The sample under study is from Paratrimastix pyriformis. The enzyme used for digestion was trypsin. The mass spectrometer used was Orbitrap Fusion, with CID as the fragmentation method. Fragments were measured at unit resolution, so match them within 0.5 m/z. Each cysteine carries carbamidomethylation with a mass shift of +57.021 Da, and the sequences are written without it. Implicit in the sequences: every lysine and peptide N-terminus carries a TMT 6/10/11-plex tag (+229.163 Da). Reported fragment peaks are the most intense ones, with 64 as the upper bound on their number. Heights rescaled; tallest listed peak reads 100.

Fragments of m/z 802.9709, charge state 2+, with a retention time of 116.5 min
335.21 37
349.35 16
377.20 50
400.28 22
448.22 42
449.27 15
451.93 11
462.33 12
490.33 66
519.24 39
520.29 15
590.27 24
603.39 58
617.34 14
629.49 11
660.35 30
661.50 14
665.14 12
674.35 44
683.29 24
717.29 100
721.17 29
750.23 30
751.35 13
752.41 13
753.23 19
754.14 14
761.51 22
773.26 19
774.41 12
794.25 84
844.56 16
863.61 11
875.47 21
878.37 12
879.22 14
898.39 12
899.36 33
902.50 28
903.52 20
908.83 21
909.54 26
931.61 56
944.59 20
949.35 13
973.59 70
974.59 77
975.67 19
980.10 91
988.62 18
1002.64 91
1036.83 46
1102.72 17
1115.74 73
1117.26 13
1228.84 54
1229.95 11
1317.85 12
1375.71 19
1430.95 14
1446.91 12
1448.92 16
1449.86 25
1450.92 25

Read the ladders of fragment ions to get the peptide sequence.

With m/z 802.9709 and charge 2+, the precursor has a neutral mass of 1603.927 Da.

For the y series, read from the C-terminus and start from water plus a proton (19.018):
y? 617.34: +598.32 = residues not identified by this step
y? 844.56: +227.22 = a gap (could be A + R, or L/I + N, or Q + V, in either order)
y? 931.61: +87.05 = S
y? 1002.64: +71.03 = A
y? 1115.74: +113.10 = L/I
y? 1228.84: +113.10 = L/I
From the last y ion up to MH+: 376.09 = F with the terminal +229.16

For the b series, read from the N-terminus and start from a proton (1.007):
b1 377.20: +376.19 = F with the terminal +229.16
b2 490.33: +113.13 = L/I
b3 603.39: +113.06 = L/I
b4 674.35: +70.96 = A
b5 761.51: +87.16 = S
b6 875.47: +113.96 = N
b7 988.62: +113.15 = L/I
b8 1102.72: +114.10 = N
b10 1317.85: +215.13 = a gap (could be N + T, or Q + S, in either order)
b11 1430.95: +113.10 = L/I
The last b ion falls 155.97 short of MH+ minus water, which corresponds to R

Result: FLLASNLN[215.13]LR, incomplete where a mass is shown. I and L are not distinguished.

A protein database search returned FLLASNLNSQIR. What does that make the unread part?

215.13: SQ, 215.091 by calculation
The peptide's calculated mass is 1603.925 Da.

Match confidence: very strong
Fragment assignments:
617.34,y5
844.56,y7
931.61,y8
1002.64,y9
1115.74,y10
1228.84,y11
377.20,b1
490.33,b2
603.39,b3
674.35,b4
761.51,b5
875.47,b6
988.62,b7
1102.72,b8
1317.85,b10
1430.95,b11
349.35,a1
462.33,a2
794.25,prec-H2O 2+
1229.95,y11 M+1